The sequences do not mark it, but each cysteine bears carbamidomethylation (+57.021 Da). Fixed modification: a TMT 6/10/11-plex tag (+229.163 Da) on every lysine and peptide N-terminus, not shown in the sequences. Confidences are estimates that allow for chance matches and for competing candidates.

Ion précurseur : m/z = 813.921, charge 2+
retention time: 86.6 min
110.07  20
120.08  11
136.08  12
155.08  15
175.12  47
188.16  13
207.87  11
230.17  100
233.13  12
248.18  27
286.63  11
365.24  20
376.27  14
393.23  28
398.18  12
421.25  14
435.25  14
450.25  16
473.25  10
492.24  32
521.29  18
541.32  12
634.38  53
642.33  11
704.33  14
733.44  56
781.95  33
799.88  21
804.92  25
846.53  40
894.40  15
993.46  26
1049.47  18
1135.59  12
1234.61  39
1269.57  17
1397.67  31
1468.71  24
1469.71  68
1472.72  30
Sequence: YGALVICETSER
Match probability: 99%
PTMs: only the fixed ones
Formula: C67[13C]4H116N17[15N]O23S
Matched intensity: 54%
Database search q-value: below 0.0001
Source protein: Elongation factor Ts, mitochondrial (TSFM, A0ABI7X906)
Location: 274-285
Protein's organism: Felis catus
Observed mass: 1625.827 Da
Order taken from the database: C7-E8, T9-E11
What each peak is: y1 +R = 175.12 | y4 +TSE = 492.24 | y7 +ICE = 894.40 | y8 +V = 993.46 | y11 +GAL = 1234.61 | b1 +Y = 393.23 | b2 +G = 450.25 | b3 +A = 521.29 | b4 +L = 634.38 | b5 +V = 733.44 | b6 +I = 846.53 | b8 +CE = 1135.59 | a1 = 365.24 | precursor-H2O²⁺ = 804.92 | imm. Y = 136.08 | whole tag = 230.17

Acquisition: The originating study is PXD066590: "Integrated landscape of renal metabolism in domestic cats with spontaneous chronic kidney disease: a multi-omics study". Species of origin: Felis catus. The sample: material: kidney cortex. The proteins had been digested by trypsin. Mass spectrometer: Orbitrap Fusion Lumos.